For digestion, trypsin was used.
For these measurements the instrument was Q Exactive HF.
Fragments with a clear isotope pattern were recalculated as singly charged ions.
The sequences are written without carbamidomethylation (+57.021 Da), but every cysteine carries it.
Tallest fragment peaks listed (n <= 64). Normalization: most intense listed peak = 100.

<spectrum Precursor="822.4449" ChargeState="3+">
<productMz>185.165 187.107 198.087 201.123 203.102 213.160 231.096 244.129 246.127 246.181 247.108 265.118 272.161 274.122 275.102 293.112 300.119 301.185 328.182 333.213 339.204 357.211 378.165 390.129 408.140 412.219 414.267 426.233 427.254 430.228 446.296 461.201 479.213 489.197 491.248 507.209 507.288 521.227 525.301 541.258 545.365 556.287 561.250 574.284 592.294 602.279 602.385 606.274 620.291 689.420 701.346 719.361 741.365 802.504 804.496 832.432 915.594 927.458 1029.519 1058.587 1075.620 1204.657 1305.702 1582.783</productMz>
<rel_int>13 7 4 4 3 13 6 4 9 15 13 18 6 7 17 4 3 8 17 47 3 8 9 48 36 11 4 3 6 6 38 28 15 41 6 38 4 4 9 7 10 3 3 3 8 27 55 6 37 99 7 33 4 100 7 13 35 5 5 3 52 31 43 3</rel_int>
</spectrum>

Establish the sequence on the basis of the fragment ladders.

The precursor has m/z 822.4449 and charge 3+, which gives a neutral mass of 2464.313 Da.

y ladder, starting at 19.018 for water plus a proton, read from the C-terminus:
y2 246.181: +227.163 = a gap (could be K + V, in either order)
y3 333.213: +87.032 = S
y4 446.296: +113.083 = L/I
y5 545.365: +99.069 = V
y6 602.385: +57.020 = G
y7 689.420: +87.035 = S
y8 802.504: +113.084 = L/I
y9 915.594: +113.090 = L/I
y10 1075.620: +160.026 = C(+57.02)
y11 1204.657: +129.037 = E
y12 1305.702: +101.045 = T
Mass difference, last y ion to MH+: 1159.62 = a gap that this step does not resolve

For the b series, read from the N-terminus and start from a proton (1.007):
b2 293.112: +292.105 = a gap (could be E + Y, in either order)
b3 408.140: +115.028 = D
b4 507.209: +99.069 = V
b5 620.291: +113.082 = L/I
b6 719.361: +99.070 = V

b 719.361 plus y 1305.702 differs from the neutral mass plus two protons by 441.26 = a gap that this step does not resolve

Sequence with mass gaps: <292.105>DVLV<441.26>TECLLSGVLS<227.163>. Mass does not tell L from I, so L stands for either.

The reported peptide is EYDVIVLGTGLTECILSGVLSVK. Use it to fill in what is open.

292.105 = EY (calculated 292.106)
441.26 = LGTGL (calculated 441.259)
227.163 = VK (calculated 227.163)
The whole peptide comes to 2464.313 Da, against 2464.313 measured.

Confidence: almost certain, 99%
Explained peaks:
- 185.17: internal VI-CO
- 187.11: internal SV
- 201.12: internal LS
- 203.10: internal TE-CO
- 213.16: internal VI
- 231.10: internal TE
- 244.13: internal SGV
- 246.13: internal CI-CO
- 246.18: y2
- 265.12: a2
- 272.16: internal LGT
- 274.12: internal CI
- 275.10: b2-H2O
- 293.11: b2
- 333.21: y3
- 357.21: internal LSGV
- 378.17: internal YDV
- 390.13: b3-H2O
- 408.14: b3
- 427.25: internal DVIV
- 446.30: y4
- 479.21: a4
- 489.20: b4-H2O
- 491.25: internal YDVI
- 507.21: b4
- 545.37: y5
- 592.29: a5
- 602.28: b5-H2O
- 602.39: y6
- 620.29: b5
- 689.42: y7
- 701.35: b6-H2O
- 719.36: b6
- 802.50: y8
- 915.59: y9
- 1029.52: b10-H2O
- 1058.59: y10-NH3
- 1075.62: y10
- 1204.66: y11
- 1305.70: y12